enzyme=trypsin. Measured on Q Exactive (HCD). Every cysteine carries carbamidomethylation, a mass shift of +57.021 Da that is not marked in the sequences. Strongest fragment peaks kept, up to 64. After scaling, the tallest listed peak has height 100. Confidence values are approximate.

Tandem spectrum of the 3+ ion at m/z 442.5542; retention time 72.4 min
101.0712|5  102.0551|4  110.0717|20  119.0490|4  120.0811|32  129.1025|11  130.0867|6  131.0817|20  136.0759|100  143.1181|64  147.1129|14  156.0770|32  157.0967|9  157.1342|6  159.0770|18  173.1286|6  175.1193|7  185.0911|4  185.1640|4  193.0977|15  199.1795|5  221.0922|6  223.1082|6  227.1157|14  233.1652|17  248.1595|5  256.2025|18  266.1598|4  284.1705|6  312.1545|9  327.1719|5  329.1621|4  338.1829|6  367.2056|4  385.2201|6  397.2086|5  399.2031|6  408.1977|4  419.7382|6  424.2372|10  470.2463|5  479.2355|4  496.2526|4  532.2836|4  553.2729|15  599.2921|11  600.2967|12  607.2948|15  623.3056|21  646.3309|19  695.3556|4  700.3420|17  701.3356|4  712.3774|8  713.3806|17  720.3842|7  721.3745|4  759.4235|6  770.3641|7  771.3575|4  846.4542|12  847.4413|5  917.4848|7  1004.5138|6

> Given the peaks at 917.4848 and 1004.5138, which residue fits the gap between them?
Between the peaks lies a gap of 87.0290, matching serine (S), for which the residue mass is 87.0320.

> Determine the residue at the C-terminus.
Lysine (K).

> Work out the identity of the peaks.
136.0759 [immonium Y], 120.0811 [immonium F], 131.0817 [a2+], 110.0717 [immonium H], 646.3309 [y5+], 159.0770 [b2+], 147.1129 [y1+], 846.4542 [y7+], 129.1025 [y1-H2O+], 917.4848 [y8+], 1004.5138 [y9+], 759.4235 [y6+], 130.0867 [y1-NH3+], 385.2201 [y3+], 248.1595 [y2+], 532.2836 [y4+], 367.2056 [y3-H2O+]

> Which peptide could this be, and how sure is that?
TGYSASINFHTK
ID confidence: 99%

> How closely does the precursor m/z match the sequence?
Using the theoretical m/z of 442.5543, one obtains an error of -0.3 ppm.

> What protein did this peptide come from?
Oxysterol-binding protein (OSBPL11, A0A8V0ZEV4, Gallus gallus), residues 577 to 588.

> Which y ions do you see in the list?
y1, y2, y3, y4, y5, y6, y7, y8 and y9.

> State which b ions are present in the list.
b2.